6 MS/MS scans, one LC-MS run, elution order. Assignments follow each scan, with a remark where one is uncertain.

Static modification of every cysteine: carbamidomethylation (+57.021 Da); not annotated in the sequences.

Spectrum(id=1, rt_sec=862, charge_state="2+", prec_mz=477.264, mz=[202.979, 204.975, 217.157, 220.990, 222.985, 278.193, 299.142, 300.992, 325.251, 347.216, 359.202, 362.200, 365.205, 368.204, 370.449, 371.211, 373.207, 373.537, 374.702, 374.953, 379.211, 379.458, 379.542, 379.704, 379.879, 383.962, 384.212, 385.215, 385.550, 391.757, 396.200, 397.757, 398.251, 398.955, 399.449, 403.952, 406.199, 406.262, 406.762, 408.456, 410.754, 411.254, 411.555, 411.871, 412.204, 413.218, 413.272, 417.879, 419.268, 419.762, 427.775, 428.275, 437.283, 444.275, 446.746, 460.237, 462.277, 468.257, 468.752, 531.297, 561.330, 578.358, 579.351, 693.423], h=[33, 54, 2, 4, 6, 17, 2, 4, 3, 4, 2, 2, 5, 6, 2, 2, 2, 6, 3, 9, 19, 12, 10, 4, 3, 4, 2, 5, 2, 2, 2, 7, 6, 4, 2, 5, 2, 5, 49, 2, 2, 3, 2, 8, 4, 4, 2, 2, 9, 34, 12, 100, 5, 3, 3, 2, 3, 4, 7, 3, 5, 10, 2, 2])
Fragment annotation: 278.193 is y2, 396.200 is y6^2, 325.251 is b2, 347.216 is y3-H3PO4, 444.275 is y4-H3PO4, 531.297 is y5-H3PO4, 693.423 is y6-H3PO4, 578.358 is b5-H3PO4, 428.275 is precursor-H3PO4^2, 468.257 is precursor-H2O^2, 468.752 is precursor-NH3^2
Matches:
  R(+6)R(+6)SPS(ph)PR(+6) [0.30]
  R(+6)R(+6)S(ph)PSPR(+6) [0.25]
The peaks do not settle the modification site.

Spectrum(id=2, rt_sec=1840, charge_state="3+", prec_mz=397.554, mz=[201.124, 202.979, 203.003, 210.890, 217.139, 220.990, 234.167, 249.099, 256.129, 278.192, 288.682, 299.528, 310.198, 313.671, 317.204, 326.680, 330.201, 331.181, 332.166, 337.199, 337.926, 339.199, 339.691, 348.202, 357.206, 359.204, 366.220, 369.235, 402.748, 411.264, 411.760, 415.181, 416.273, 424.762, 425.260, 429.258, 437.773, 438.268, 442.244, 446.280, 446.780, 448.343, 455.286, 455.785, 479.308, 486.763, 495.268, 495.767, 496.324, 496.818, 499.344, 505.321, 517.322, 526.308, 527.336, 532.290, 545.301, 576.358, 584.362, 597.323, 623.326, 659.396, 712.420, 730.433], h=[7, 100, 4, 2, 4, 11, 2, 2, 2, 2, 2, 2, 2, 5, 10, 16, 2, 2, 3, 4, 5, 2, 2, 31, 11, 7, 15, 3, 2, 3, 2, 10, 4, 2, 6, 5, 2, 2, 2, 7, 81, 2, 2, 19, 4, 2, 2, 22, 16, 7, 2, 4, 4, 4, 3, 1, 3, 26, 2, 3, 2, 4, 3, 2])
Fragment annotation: 366.220 is y3, 479.308 is y4, 576.358 is y5, 288.682 is y5^2, 495.767 is y8^2, 545.301 is y9^2, 201.124 is b2, 659.396 is y6-H3PO4, 330.201 is y6-H3PO4^2, 411.264 is y7-H3PO4^2, 446.780 is y8-H3PO4^2, 486.763 is y8-H2O^2, 416.273 is b4-H2O, 517.322 is b5-H3PO4, 415.181 is int(AR(+6)T(ph))
Matches:
  TVAR(+6)T(ph)PLGQR(+6) [0.99]
Elemental formula: C34[13C]12H84N17O17P; Protein: Serine/arginine repetitive matrix protein 2 (SRRM2, Q9UQ35)

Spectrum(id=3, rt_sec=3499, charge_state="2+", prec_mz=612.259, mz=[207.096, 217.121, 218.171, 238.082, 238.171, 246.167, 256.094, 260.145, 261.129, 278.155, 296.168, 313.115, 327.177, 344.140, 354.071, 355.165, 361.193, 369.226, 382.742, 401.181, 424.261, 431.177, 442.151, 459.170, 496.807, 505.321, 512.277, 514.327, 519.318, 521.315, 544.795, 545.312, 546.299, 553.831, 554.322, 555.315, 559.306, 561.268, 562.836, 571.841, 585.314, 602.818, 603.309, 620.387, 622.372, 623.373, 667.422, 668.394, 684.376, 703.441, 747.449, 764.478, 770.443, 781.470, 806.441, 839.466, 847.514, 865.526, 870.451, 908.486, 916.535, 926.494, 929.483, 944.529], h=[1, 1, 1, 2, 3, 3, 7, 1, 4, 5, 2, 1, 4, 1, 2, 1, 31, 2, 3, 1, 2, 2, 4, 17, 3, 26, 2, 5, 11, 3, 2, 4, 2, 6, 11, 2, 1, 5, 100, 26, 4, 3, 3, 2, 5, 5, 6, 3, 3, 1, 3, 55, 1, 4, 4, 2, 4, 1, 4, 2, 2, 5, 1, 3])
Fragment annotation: 585.314 is y5, 684.376 is y6, 870.451 is y8, 354.071 is b3, 521.315 is y5-CH4SO, 806.441 is y8-CH4SO, 256.094 is b3-H3PO4, 313.115 is b4-H3PO4, 442.151 is b5-H3PO4
Matches:
  S(ph)GEGEVSGLM(ox)R(+6) [0.60]

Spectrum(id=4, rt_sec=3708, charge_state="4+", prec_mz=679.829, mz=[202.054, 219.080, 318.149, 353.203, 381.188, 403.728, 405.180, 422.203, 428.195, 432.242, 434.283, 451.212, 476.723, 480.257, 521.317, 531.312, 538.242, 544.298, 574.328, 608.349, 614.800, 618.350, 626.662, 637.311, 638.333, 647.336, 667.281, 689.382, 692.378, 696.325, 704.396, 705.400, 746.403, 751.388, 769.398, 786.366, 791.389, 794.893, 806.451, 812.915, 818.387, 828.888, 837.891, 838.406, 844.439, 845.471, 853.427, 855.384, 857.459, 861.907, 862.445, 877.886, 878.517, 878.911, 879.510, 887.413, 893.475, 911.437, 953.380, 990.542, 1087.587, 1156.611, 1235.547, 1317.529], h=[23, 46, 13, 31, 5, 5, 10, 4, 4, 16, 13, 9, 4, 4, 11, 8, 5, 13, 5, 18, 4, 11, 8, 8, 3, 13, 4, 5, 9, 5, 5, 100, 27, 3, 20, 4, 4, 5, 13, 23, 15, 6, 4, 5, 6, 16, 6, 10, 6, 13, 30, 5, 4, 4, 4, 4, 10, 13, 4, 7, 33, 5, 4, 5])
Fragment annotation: 432.242 is y4, 531.312 is y5, 618.350 is y6, 689.382 is y7, 746.403 is y8, 845.471 is y9, 692.378 is y15^2, 667.281 is b10^2, 837.891 is b15-H3PO4^2, 877.886 is b15-H2O^2
Matches:
  S(ph)R(+6)S(ph)PLDK(+4)DTYPPSASVVGASVGGHR(+6) [0.30]
  SR(+6)S(ph)PLDK(+4)DT(ph)YPPSASVVGASVGGHR(+6) [0.25]
  SR(+6)S(ph)PLDK(+4)DTY(ph)PPSASVVGASVGGHR(+6) [0.15]
  S(ph)R(+6)SPLDK(+4)DT(ph)YPPSASVVGASVGGHR(+6) [0.10]
The peaks do not settle the modification site.

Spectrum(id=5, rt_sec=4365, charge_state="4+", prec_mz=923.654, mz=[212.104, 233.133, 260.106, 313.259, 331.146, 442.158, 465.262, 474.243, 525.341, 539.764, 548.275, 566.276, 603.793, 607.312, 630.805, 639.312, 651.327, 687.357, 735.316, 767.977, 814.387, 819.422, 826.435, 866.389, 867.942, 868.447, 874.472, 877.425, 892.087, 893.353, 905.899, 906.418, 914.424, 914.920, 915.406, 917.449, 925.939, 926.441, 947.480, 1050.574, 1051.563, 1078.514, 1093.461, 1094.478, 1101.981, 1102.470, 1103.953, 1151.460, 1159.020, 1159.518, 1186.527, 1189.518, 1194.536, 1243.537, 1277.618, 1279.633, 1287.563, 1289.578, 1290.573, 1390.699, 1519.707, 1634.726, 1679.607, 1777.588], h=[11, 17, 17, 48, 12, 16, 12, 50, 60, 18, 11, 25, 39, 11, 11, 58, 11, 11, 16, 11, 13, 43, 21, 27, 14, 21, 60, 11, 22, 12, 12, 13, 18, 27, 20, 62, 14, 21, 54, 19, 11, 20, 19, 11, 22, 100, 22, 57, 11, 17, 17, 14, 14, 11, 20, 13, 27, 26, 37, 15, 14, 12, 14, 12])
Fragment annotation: 313.259 is y2, 525.341 is y4, 826.435 is y7, 1151.460 is y20^2, 767.977 is y20^3, 566.276 is b5, 819.422 is b8, 947.480 is b9, 474.243 is b9^2, 1078.514 is b10, 539.764 is b10^2, 603.793 is b11^2, 1277.618 is b12, 639.312 is b12^2, 1390.699 is b13, 1102.470 is y20-H3PO4^2, 1159.020 is y21-H3PO4^2, 1194.536 is y22-H3PO4^2, 630.805 is b12-NH3^2, 233.133 is a2, 260.106 is int(QM), 331.146 is int(MQA), 1159.518 is y21-H3PO4^2 isotope
Matches:
  M(ox)LPHAPGVQMQAIPEDAVHEDS(ph)GDEDGEDPDK(+4)R(+6) [0.90]
Elemental formula: C142[13C]6H226[2H]4N43O61PS2; Protein: Histone deacetylase 2 (HDAC2, Q92769)

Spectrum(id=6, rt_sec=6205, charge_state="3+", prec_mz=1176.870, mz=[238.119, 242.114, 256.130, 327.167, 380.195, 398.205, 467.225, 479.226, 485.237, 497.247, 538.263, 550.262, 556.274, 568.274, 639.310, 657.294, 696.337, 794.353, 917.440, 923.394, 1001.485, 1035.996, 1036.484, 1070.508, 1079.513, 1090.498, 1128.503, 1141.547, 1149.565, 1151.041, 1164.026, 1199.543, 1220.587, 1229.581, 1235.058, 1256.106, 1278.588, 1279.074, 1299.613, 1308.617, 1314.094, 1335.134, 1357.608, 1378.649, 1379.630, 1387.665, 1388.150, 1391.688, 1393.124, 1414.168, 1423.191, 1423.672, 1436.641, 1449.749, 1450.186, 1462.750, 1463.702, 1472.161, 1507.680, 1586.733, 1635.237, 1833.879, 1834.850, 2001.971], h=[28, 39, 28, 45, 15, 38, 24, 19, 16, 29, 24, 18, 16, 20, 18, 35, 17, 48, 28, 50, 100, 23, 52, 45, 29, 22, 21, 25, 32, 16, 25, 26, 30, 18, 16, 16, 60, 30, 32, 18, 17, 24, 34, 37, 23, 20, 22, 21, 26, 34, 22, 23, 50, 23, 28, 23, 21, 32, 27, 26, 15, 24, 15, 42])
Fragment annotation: 657.294 is y5, 794.353 is y6, 923.394 is y7, 1036.484 is y8, 1149.565 is y9, 1278.588 is y10, 1391.688 is y11, 1462.750 is y12, 1833.879 is y17, 917.440 is y17^2, 2001.971 is y19, 1001.485 is y19^2, 1128.503 is y21^2, 1164.026 is y22^2, 1199.543 is y23^2, 1235.058 is y24^2, 1314.094 is y26^2, 1357.608 is y27^2, 1393.124 is y28^2, 1472.161 is y30^2, 1507.680 is y31^2, 1586.733 is y33^2, 1635.237 is y34^2, 1090.498 is y34^3, 1436.641 is b32^2, 1035.996 is y20-H3PO4^2, 1079.513 is y21-H3PO4^2, 1229.581 is y25-H3PO4^2, 1308.617 is y27-H3PO4^2, 1423.191 is y30-H3PO4^2, 242.114 is b3-H2O, 568.274 is b7-H2O, 639.310 is b8-H2O, 1387.665 is b32-H3PO4^2, 238.119 is int(APS-H2O), 256.130 is int(APS), 327.167 is int(APSA), 380.195 is int(LEH), 398.205 is int(PSAAA), 485.237 is int(PSAAAS)
Matches:
  STAPSAAASASASAAASS(ph)PAGGGAEALELLEHCGVCR(+6) [0.98]
Elemental formula: C133[13C]6H229N44O57PS2; Protein: Transcription intermediary factor 1-beta (TRIM28, Q13263)

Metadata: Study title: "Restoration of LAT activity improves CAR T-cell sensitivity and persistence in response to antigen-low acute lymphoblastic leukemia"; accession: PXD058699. The sample under study is from Homo sapiens. The sample: strain: Jurkat (CD22BBz CAR clone) co-incubated with NALM6; material: cells; time: 15 min co-incubation; extract: phosphopeptides (TiO2 and Fe-NTA enrichment); fraction: high pH fraction 11. Protein cleavage by trypsin. How were the spectra acquired? On Q Exactive HF-X, using HCD.